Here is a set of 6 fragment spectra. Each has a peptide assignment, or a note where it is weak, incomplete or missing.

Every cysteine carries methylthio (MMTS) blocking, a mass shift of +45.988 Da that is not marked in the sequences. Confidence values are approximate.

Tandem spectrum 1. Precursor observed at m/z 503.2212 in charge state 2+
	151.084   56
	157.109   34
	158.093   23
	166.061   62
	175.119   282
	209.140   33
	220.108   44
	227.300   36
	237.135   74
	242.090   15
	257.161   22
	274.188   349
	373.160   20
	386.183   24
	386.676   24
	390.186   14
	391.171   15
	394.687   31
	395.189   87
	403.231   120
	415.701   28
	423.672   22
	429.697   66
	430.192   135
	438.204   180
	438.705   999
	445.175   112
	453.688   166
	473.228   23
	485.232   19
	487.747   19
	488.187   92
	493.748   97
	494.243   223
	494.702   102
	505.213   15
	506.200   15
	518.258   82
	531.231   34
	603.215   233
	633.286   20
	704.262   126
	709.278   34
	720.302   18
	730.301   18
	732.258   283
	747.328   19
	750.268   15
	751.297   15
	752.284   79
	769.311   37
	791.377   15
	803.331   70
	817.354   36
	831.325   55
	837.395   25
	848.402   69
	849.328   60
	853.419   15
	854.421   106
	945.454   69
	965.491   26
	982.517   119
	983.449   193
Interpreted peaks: nothing assigned
Leading candidate: no peptide assigned

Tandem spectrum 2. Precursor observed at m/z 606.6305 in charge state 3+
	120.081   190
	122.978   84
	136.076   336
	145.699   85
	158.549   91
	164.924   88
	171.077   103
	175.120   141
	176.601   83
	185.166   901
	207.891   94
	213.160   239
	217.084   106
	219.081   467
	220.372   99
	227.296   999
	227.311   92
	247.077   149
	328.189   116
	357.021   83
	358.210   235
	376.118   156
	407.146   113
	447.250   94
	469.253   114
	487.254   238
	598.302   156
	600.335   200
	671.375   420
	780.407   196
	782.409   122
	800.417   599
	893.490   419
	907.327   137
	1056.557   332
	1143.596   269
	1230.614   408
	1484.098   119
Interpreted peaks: 175.120 (y1), 469.253 (y3), 598.302 (y4), 780.407 (y6), 893.490 (y7), 447.250 (y7(2+)), 1056.557 (y8), 1143.596 (y9), 1230.614 (y10), 213.160 (b2), 328.189 (b3), 185.166 (a2), 217.084 (int ES), 219.081 (int DM-28), 247.077 (int DM), 376.118 (int DME), 120.081 (imm F), 136.076 (imm Y)
Leading candidate: LVDMESSYLT[Dehydrated]VEFFR, probability 0.85; else none of these, probability 0.15
Molecular formula: C84H124N18O25S; Explained intensity: 54%; Protein: Phragmoplastin DRP1C (DRP1C, Q8LF21)

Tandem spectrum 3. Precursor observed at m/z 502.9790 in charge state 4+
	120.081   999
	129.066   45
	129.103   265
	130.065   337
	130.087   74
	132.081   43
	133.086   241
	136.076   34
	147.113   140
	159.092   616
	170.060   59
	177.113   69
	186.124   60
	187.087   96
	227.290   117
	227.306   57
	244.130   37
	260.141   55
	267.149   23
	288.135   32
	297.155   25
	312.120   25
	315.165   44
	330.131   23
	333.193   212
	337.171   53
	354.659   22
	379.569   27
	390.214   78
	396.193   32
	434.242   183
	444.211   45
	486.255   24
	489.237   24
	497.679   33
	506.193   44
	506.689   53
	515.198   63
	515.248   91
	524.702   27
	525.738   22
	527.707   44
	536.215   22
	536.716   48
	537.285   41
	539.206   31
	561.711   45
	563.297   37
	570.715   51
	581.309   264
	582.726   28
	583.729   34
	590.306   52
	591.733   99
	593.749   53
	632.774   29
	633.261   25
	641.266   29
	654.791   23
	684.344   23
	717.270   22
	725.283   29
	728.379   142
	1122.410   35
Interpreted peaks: 147.113 (y1), 333.193 (y2), 434.242 (y3), 581.309 (y4), 728.379 (y5), 654.791 (y10(2+)), 186.124 (b2), 315.165 (b3), 444.211 (b4), 515.248 (b5), 527.707 (b9(2+)), 591.733 (b10(2+)), 641.266 (b11(2+)), 129.103 (y1-18), 130.087 (y1-17), 563.297 (y4-18), 297.155 (b3-18), 260.141 (int WT-28), 288.135 (int WT), 312.120 (int EEA-18), 330.131 (int EEA), 396.193 (int FFT), 120.081 (imm F), 159.092 (imm W)
Leading candidate: GKEEAWTDDQVFFTWK with a sodium ion in place of a proton (+21.982 Da); the site is not settled, probability 0.90

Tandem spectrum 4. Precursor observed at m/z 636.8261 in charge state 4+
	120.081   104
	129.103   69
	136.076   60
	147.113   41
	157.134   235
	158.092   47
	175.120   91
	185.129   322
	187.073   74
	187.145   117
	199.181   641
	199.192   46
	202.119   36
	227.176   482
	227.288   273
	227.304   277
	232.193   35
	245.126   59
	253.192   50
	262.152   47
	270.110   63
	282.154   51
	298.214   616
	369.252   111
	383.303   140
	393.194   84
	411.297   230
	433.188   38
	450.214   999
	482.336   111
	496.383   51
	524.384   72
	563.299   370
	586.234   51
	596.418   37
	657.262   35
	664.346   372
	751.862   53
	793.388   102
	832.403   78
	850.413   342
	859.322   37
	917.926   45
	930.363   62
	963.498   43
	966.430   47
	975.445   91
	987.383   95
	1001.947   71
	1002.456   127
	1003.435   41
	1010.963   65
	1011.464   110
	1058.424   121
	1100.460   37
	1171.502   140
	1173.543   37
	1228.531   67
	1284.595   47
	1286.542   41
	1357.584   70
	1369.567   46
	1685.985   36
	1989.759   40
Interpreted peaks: 175.120 (y1), 262.152 (y2), 393.194 (y3), 450.214 (y4), 563.299 (y5), 282.154 (y5(2+)), 664.346 (y6), 793.388 (y7), 850.413 (y8), 963.498 (y9), 917.926 (y17(2+)), 975.445 (y18(2+)), 1010.963 (y19(2+)), 227.176 (b2), 298.214 (b3), 411.297 (b4), 524.384 (b5), 158.092 (y1-17), 245.126 (y2-17), 433.188 (y4-17), 832.403 (y8-18), 966.430 (y18-18(2+)), 1001.947 (y19-18(2+)), 199.181 (a2), 383.303 (a4), 157.134 (int IA-28), 185.129 (int IA), 187.073 (int AN[Deamidated]), 369.252 (int ALLA), 120.081 (imm F), 1002.456 (y19-18(2+) M+1), 1011.464 (y19(2+) M+1)
Leading candidate: LIALLAN[Deamidated]GEFHSGEQLGETLGMSR, probability 0.95
Molecular formula: C110H178N30O37S; Explained intensity: 73%; Protein: Bifunctional ligase/repressor BirA (birA, P06709)

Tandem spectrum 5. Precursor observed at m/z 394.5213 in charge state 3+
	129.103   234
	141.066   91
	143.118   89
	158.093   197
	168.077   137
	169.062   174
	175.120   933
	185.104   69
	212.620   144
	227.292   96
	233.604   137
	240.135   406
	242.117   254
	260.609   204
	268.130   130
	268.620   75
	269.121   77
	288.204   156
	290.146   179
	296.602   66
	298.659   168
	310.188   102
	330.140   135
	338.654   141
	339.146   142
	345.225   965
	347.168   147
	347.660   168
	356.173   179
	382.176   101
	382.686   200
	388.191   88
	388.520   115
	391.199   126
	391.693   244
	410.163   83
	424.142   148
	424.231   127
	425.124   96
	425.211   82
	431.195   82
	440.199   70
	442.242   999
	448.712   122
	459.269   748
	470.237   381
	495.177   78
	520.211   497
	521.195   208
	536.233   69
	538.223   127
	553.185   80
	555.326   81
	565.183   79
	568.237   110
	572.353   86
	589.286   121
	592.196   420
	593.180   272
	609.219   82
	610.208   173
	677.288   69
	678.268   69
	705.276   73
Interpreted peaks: 175.120 (y1), 288.204 (y2), 345.225 (y3), 459.269 (y4), 572.353 (y5), 356.173 (y6(2+)), 391.693 (y7(2+)), 610.208 (b6), 442.242 (y4-17), 555.326 (y5-17), 347.168 (y6-18(2+)), 347.660 (y6-17(2+)), 382.686 (y7-18(2+)), 440.199 (y8-18(2+)), 168.077 (b2-18), 169.062 (b2-17), 268.130 (b3-17), 382.176 (b4-18), 592.196 (b6-18), 593.180 (b6-17), 705.276 (b7-18), 158.093 (a2), 388.520 (precursor-18(3+)), 424.142 (int D[Cation:Al]ING), 425.124 (int VDAD[Cation:Al])
Leading candidate: QGVDADINGLR with an aluminium ion in place of three protons (+23.958 Da) (unlocalised), probability 0.90
Protein: Keratin, type I cytoskeletal 9 (KRT9, P35527)

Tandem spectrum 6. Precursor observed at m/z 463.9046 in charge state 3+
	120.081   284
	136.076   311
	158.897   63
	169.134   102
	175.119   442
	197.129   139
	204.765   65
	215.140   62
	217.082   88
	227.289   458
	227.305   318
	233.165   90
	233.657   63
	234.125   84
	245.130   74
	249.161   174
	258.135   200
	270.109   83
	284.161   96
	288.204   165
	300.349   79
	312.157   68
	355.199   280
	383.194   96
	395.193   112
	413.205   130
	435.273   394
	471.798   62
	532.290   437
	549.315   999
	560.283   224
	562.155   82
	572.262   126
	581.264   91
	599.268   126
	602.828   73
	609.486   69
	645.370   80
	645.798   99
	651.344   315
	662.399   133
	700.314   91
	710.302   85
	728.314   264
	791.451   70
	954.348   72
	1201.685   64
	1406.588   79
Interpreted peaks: 175.119 (y1), 288.204 (y2), 435.273 (y3), 549.315 (y4), 662.399 (y5), 599.268 (b6), 728.314 (b7), 532.290 (y4-17), 645.370 (y5-17), 270.109 (b3-18), 383.194 (b4-18), 581.264 (b6-18), 710.302 (b7-18), 700.314 (a7), 169.134 (int LT[Dehydrated]-28), 197.129 (int LT[Dehydrated]), 215.140 (int TL), 217.082 (int DT), 312.157 (int LT[Dehydrated]D), 413.205 (int DTLT[Dehydrated]), 120.081 (imm F)
Leading candidate: ADTLT[Dehydrated]DEINFLR, probability 0.30; else ADT[Dehydrated]LTDEINFLR, probability 0.25; else ADTLTD[Dehydrated]EINFLR, probability 0.15; else AD[Dehydrated]TLTDEINFLR, probability 0.15
The peaks do not settle the modification site.

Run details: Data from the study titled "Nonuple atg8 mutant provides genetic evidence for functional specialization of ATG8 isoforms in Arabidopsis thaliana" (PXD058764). Organism of origin: Arabidopsis thaliana. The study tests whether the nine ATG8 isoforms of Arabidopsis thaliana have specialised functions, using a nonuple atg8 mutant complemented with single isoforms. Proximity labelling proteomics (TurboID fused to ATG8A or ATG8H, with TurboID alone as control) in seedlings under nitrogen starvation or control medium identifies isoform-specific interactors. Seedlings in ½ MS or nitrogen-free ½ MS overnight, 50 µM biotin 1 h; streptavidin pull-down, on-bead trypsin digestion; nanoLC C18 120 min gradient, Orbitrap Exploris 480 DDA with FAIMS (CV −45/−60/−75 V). Sample details: strain: Col-0; material: seedlings, 7-day-old; extract: streptavidin pull-down of biotinylated proteins, on-bead trypsin digest. Proteolysis: trypsin. Instrument: Orbitrap Exploris 480, HCD.